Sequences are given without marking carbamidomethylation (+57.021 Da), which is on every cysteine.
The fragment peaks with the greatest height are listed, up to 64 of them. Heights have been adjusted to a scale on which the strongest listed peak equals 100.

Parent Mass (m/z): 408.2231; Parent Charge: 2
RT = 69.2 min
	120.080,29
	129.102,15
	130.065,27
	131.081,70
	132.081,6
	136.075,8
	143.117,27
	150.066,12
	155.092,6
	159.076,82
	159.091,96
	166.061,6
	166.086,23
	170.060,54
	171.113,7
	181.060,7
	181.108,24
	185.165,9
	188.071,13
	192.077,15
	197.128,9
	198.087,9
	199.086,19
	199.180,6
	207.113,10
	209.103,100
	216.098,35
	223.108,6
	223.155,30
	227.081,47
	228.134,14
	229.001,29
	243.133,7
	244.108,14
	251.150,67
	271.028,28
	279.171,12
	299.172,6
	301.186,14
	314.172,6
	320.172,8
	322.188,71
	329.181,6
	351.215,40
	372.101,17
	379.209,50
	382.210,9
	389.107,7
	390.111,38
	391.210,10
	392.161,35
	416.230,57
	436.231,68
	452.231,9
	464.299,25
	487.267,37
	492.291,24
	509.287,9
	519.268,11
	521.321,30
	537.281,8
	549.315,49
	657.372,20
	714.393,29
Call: TGGIAHLF
Reliability: 0.99
Monoisotopic mass: 814.4337 Da
Precursor error: -2.6 ppm
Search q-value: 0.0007
Protein match: Dihydrolipoyl dehydrogenase, mitochondrial (DLD, P09622)
Position in protein: 135-142
Neutral mass: 814.432 Da
Assignments: y1 (166.086); y2 (279.171); y3 (416.230); y4 (487.267); y6 (657.372); y7 (714.393); b2 (159.076); b3 (216.098); b4 (329.181); b6 (537.281); b3-H2O (198.087); b5-H2O (382.210); b6-H2O (519.268); a2 (131.081); a4 (301.186); a6 (509.287); int. GGI (228.134); int. GGIA (299.172); int. IAH (322.188); int. GIAH (379.209); immonium F (120.080)

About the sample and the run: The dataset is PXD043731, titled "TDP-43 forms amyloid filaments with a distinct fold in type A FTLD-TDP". Sample species: Homo sapiens. Sarkosyl-insoluble, pronase-treated TDP-43 filaments dissolved in HFIP, reduced, alkylated, chymotrypsin-digested, STAGE-tip fractionated; nanoLC C18 (HSS T3) on Orbitrap Eclipse, DDA HCD MS2. Digestion protease: chymotrypsin. The spectra come from Orbitrap Eclipse, and fragmentation was by HCD.